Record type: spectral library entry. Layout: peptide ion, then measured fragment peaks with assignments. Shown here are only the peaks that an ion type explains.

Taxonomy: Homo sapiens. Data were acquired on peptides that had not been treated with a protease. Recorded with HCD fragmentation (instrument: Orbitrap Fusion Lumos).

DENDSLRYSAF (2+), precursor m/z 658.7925
mass_to_charge=120.081; ab=0.793; assignment=immonium F
mass_to_charge=136.076; ab=0.786; assignment=immonium Y
mass_to_charge=159.076; ab=0.128; assignment=int SA
mass_to_charge=166.086; ab=1.000; assignment=y1
mass_to_charge=201.123; ab=0.173; assignment=int SL
mass_to_charge=217.082; ab=0.672; assignment=a2
mass_to_charge=237.123; ab=0.531; assignment=y2
mass_to_charge=245.077; ab=0.506; assignment=b2
mass_to_charge=643.322; ab=0.299; assignment=y5
mass_to_charge=756.404; ab=0.351; assignment=y6
mass_to_charge=830.369; ab=0.280; assignment=b7
mass_to_charge=843.438; ab=0.599; assignment=y7
mass_to_charge=940.461; ab=0.160; assignment=y8-H2O
mass_to_charge=958.470; ab=0.485; assignment=y8
mass_to_charge=1052.459; ab=0.210; assignment=a9
mass_to_charge=1072.504; ab=0.844; assignment=y9
mass_to_charge=1080.458; ab=0.367; assignment=b9
mass_to_charge=1123.504; ab=0.258; assignment=a10
mass_to_charge=1151.501; ab=0.494; assignment=b10
Est. probability: 99%

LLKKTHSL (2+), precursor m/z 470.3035
mass_to_charge=110.071; ab=0.143; assignment=immonium H
mass_to_charge=132.102; ab=0.043; assignment=y1
mass_to_charge=199.181; ab=0.796; assignment=a2
mass_to_charge=219.134; ab=0.261; assignment=y2
mass_to_charge=227.175; ab=0.163; assignment=b2
mass_to_charge=239.114; ab=0.092; assignment=int TH
mass_to_charge=242.186; ab=0.066; assignment=b4^2
mass_to_charge=257.197; ab=0.050; assignment=int KK
mass_to_charge=348.214; ab=0.115; assignment=y6-H2O^2
mass_to_charge=348.707; ab=0.084; assignment=y6-NH3^2
mass_to_charge=356.194; ab=0.122; assignment=y3
mass_to_charge=357.219; ab=0.352; assignment=y6^2
mass_to_charge=361.240; ab=0.163; assignment=b6^2
mass_to_charge=404.756; ab=0.264; assignment=b7^2
mass_to_charge=413.761; ab=0.639; assignment=y7^2
mass_to_charge=457.240; ab=0.173; assignment=y4
mass_to_charge=461.298; ab=0.293; assignment=precursor-H2O^2
mass_to_charge=495.304; ab=0.071; assignment=int KKTH
mass_to_charge=567.321; ab=0.071; assignment=y5-H2O
mass_to_charge=585.336; ab=0.460; assignment=y5
mass_to_charge=695.421; ab=0.195; assignment=y6-H2O
mass_to_charge=713.431; ab=1.000; assignment=y6
mass_to_charge=721.473; ab=0.071; assignment=b6
mass_to_charge=826.514; ab=0.274; assignment=y7
Est. probability: 99%